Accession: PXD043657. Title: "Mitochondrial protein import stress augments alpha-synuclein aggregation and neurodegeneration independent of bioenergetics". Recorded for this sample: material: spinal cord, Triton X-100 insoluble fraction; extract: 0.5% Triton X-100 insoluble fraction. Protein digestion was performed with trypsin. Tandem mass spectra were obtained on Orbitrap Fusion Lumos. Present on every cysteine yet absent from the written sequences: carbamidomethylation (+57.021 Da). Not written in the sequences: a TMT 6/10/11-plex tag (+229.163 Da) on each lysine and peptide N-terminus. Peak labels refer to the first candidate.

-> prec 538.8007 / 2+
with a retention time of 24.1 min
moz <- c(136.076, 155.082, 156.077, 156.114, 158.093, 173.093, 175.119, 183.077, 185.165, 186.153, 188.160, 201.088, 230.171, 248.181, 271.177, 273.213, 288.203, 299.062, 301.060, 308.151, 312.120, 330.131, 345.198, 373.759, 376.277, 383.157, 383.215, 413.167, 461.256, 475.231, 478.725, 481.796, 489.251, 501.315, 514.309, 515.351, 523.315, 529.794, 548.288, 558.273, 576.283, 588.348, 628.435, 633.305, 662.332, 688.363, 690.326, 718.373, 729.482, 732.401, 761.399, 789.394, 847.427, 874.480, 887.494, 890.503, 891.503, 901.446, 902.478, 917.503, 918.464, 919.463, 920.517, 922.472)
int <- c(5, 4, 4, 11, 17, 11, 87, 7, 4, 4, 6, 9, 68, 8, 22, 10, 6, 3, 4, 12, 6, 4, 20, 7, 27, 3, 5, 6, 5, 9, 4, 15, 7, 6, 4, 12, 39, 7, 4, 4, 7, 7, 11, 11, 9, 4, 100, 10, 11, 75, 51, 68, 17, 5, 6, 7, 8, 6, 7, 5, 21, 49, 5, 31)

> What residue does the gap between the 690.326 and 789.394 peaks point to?
For a gap of 99.068, the match is valine (V), with residue mass 99.068.

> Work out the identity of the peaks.
175.12: y1 +R
288.20: y2 +I
501.32: y5 +GGV
588.35: y6 +S
732.40: y8 +GS
345.20: b1 +D
489.25: b3 +GS
576.28: b4 +S
633.31: b5 +G
690.33: b6 +G
789.39: b7 +V
902.48: b8 +I
158.09: y1-NH3
271.18: y2-NH3
558.27: b4-H2O
461.26: a3
548.29: a4
662.33: a6
761.40: a7
874.48: a8
529.79: precursor-H2O^2
230.17: intact tag

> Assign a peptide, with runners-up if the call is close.
DGSSGGVIR
Reliability: 0.99